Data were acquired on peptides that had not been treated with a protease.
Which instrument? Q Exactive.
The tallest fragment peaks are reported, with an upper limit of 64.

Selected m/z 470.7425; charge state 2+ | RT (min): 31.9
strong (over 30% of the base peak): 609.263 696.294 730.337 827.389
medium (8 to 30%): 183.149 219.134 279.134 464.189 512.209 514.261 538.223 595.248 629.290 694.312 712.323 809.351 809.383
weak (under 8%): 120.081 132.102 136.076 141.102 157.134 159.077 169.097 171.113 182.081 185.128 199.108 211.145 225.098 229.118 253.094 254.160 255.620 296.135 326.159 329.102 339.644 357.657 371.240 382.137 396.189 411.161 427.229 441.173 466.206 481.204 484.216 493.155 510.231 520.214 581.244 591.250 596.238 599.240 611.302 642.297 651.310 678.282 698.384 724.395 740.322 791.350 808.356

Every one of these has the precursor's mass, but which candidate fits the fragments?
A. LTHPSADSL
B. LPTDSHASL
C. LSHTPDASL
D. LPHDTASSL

The answer is B. Matched fragment ions of the b and y series: 4 for A, 10 for B, 6 for C and 6 for D.

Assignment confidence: 99%
Fragment assignments: y1 132.10, y2 219.13, y4 427.23, y6 629.29, y7 730.34, y8 827.39, b2 211.15, b6 651.31, b6 2+ 326.16, b8 809.38, y7-H2O 712.32, b8-H2O 2+ 396.19, a2 183.15, internal-AS 159.08, internal-PT-CO 171.11, internal-PT 199.11, internal-SH 225.10, internal-SHA 296.14, internal-DSHA 411.16, internal-TDSH 441.17, internal-PTDSH 538.22, internal-PTDSHA 609.26